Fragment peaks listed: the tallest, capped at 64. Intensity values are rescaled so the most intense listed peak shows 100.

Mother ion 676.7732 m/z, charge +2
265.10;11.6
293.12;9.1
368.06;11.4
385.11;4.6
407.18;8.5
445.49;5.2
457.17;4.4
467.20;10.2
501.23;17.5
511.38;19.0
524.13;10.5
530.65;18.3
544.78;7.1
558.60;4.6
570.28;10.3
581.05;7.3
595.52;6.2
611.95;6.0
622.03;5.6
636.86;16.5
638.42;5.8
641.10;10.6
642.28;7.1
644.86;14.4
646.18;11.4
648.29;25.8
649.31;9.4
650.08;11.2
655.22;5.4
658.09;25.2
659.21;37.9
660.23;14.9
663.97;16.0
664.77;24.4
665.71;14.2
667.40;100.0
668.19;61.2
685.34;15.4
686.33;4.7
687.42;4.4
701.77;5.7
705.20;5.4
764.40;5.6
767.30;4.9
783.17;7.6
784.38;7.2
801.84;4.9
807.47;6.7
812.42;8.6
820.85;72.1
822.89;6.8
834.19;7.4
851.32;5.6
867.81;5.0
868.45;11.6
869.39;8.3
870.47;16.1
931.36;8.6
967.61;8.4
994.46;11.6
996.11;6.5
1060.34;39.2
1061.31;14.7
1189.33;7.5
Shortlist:
  YEEM[+15.9949]VDYMEK [firm, 99%]
Modified residues: oxidation on M4
Molecular formula: C58H85N11O22S2
Error: +0.5 ppm
Share of listed intensity explained: 29%
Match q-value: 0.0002
Protein: 14-3-3 domain-containing protein (KP509_37G003300, A0A8T2Q4X2)
Taxon: Ceratopteris richardii
Order taken from the database: Y1-E2, M4-V5, M8-K10
Fragment annotation:
265.10;11.6 "a2"
293.12;9.1 "b2"
368.06;11.4 "none"
385.11;4.6 "none"
407.18;8.5 "y3"
445.49;5.2 "none"
457.17;4.4 "none"
467.20;10.2 "none"
501.23;17.5 "none"
511.38;19.0 "none"
524.13;10.5 "none"
530.65;18.3 "y8^2"
544.78;7.1 "none"
558.60;4.6 "none"
570.28;10.3 "y4"
581.05;7.3 "none"
595.52;6.2 "none"
611.95;6.0 "none"
622.03;5.6 "none"
636.86;16.5 "none"
638.42;5.8 "none"
641.10;10.6 "none"
642.28;7.1 "none"
644.86;14.4 "none"
646.18;11.4 "none"
648.29;25.8 "none"
649.31;9.4 "none"
650.08;11.2 "b5-H2O"
655.22;5.4 "none"
658.09;25.2 "none"
659.21;37.9 "none"
660.23;14.9 "none"
663.97;16.0 "none"
664.77;24.4 "none"
665.71;14.2 "none"
667.40;100.0 "p-H2O^2"
668.19;61.2 "none"
685.34;15.4 "y5"
686.33;4.7 "y5 iso1"
687.42;4.4 "none"
701.77;5.7 "none"
705.20;5.4 "none"
764.40;5.6 "none"
767.30;4.9 "y6-NH3"
783.17;7.6 "b6"
784.38;7.2 "none"
801.84;4.9 "none"
807.47;6.7 "none"
812.42;8.6 "none"
820.85;72.1 "none"
822.89;6.8 "none"
834.19;7.4 "none"
851.32;5.6 "none"
867.81;5.0 "none"
868.45;11.6 "none"
869.39;8.3 "none"
870.47;16.1 "none"
931.36;8.6 "y7"
967.61;8.4 "none"
994.46;11.6 "none"
996.11;6.5 "none"
1060.34;39.2 "y8"
1061.31;14.7 "y8 iso1"
1189.33;7.5 "none"

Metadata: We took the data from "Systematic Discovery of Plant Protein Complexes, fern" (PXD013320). Species: Ceratopteris richardii. The sample: run type: fraction series; material: frond extract; extract: native extract, size exclusion chromatography. Enzyme used for proteolysis: trypsin. These spectra were measured on Orbitrap Fusion. The fragment scans are low resolution (about ±0.5 m/z).